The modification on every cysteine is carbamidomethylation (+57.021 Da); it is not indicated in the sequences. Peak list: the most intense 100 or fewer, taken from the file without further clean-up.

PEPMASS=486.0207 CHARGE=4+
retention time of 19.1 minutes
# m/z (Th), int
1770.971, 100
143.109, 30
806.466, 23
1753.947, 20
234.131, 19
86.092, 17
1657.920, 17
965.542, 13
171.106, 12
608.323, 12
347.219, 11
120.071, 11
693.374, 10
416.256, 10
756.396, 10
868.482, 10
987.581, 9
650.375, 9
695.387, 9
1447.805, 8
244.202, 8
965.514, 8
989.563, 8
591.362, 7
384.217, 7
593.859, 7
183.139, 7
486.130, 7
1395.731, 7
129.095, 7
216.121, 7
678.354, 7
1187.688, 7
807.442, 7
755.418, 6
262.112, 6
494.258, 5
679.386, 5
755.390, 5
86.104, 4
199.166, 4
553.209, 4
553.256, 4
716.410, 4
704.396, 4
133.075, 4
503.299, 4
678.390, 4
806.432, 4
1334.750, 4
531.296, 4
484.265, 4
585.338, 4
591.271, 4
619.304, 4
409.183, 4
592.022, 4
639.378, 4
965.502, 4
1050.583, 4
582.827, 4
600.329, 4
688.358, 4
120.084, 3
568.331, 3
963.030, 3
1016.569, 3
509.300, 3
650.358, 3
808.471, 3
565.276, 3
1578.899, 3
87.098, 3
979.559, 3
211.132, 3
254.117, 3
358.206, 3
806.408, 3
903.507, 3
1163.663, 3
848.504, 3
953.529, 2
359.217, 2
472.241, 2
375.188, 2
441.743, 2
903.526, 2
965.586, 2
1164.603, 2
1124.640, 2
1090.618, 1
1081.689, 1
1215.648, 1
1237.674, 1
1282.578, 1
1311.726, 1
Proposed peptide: GLLNRFFKPLFNFISK (0.85)
Chemical formula: C96H145N23O20
Calculated monoisotopic mass: 1940.1036 Da
Mass error: -25.7 ppm
Explained intensity: 29%
Bonds covered: 6 of 15
Annotation: 755.418 = y6, 868.482 = y7, 965.542 = y8, 1657.920 = y13, 1770.971 = y14, 593.859 = b10++, 1447.805 = b12, 1753.947 = y14-NH3, 585.338 = b10-NH3++, 409.183 = internal FNF, 120.084 = F immonium

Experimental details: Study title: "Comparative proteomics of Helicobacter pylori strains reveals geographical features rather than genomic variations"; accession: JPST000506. The sample: organism: Helicobacter pylori. Digestion enzyme: trypsin.